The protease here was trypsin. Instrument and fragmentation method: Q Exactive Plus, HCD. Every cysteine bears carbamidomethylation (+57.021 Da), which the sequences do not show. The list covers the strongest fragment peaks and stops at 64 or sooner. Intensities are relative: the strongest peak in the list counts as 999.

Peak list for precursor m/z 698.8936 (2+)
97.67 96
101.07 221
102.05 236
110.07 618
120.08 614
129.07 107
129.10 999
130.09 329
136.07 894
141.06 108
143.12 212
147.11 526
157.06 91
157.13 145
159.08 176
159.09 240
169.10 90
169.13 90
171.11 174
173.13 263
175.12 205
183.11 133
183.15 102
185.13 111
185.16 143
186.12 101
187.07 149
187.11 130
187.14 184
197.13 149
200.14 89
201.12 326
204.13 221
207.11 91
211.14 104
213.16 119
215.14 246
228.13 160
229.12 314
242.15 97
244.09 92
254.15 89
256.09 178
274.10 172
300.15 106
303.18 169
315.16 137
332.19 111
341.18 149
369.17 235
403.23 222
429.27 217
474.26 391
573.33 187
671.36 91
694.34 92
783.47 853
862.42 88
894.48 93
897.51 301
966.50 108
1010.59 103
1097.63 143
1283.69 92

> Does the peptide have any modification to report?
Yes - deamidation on N2.

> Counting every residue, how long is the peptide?
Peptide length = 14 residues.

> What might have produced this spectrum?
IN(+0.98)ASLNPLVAAQGK [99%]

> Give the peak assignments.
y1-H2O (129.10), y8 (783.47), y1 (147.11), y5 (474.26), y1-NH3 (130.09), a2 (201.12), b2 (229.12), y9 (897.51), b4-H2O (369.17), y4 (403.23), y2 (204.13), imm Q (101.07), y6 (573.33), internal-N(+0.98)AS-H2O (256.09), internal-N(+0.98)AS (274.10), y11 (1097.63), y3-NH3 (315.16), y2-NH3 (187.11), y3 (332.19), b3 (300.15), y10 (1010.59), y2-H2O (186.12), internal-VAA (242.15), y13 (1283.69), b7-NH3 (694.34)

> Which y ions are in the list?
y1, y2, y3, y4, y5, y6, y8, y9, y10, y11 and y13.

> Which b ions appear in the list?
b2 and b3.